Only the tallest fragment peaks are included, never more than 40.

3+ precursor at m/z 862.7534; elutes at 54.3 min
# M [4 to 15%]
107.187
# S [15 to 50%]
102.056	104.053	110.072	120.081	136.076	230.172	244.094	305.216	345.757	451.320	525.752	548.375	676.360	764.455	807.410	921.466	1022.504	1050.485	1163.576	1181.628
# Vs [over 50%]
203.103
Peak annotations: 102.056: imm. E, 104.053: imm. M, 120.081: imm. F, 203.103: y2, 244.094: internal-NE, 305.216: cleaved tag, 676.360: b3, 807.410: b4, 1050.485: b6, 1163.576: b7
Potential peptides:
#1 [TMTpro]-QNEMNELISDSGQNAITSFPS: highly likely
Chemical formula: C102[13C]7H173N27[15N]2O41S
Mass error: +5.6 ppm
Explained intensity: 53%
Bond coverage: 5 of 20
Taxon: Mus musculus
Order taken from the database: Q1-E3, N5-E6, I8-F19, P20-S21

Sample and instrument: Sample organism: Mus musculus. Experimental condition: material: medial prefrontal cortex. Protein digestion was performed with trypsin. Instrument for these spectra: Orbitrap Fusion Lumos.